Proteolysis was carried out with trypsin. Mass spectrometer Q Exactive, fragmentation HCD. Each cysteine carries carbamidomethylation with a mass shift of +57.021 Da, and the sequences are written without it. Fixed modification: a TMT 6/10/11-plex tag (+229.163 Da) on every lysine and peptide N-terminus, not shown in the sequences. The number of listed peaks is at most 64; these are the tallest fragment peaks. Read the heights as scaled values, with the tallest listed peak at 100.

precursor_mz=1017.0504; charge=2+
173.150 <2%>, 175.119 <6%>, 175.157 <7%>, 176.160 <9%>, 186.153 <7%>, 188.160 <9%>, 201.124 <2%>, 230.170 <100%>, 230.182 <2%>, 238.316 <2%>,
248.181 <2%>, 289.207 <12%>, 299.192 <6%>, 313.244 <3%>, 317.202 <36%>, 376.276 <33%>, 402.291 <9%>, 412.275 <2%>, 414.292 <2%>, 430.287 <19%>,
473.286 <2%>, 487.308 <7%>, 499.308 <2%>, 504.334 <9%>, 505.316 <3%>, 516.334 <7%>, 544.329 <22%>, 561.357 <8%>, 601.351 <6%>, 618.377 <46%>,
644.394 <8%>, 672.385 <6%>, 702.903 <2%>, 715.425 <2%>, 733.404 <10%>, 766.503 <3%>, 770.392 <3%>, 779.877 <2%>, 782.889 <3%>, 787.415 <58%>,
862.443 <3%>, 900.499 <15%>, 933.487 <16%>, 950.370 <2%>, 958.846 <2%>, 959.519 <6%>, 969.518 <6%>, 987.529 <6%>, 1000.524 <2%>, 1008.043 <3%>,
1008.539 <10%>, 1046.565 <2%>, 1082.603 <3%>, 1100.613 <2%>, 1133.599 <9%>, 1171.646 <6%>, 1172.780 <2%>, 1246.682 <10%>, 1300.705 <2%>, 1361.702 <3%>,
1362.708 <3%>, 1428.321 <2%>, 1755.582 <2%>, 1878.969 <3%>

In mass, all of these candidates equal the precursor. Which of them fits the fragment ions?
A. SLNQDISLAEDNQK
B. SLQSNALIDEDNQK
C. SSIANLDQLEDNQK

A, SLNQDISLAEDNQK.

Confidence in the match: near certain
Annotated peaks:
376.276 → y1
504.334 → y2
618.377 → y3
733.404 → y4
862.443 → y5
933.487 → y6
1046.565 → y7
1133.599 → y8
1246.682 → y9
1361.702 → y10
317.202 → b1
430.287 → b2
544.329 → b3
672.385 → b4
787.415 → b5
900.499 → b6
987.529 → b7
1100.613 → b8
1171.646 → b9
1300.705 → b10
487.308 → y2-NH3
601.351 → y3-NH3
412.275 → b2-H2O
770.392 → b5-NH3
969.518 → b7-H2O
1082.603 → b8-H2O
289.207 → a1
402.291 → a2
516.334 → a3
644.394 → a4
1008.043 → precursor-H2O++
1008.539 → precursor-NH3++
201.124 → int IS
230.170 → cleaved tag
1362.708 → y10 M+1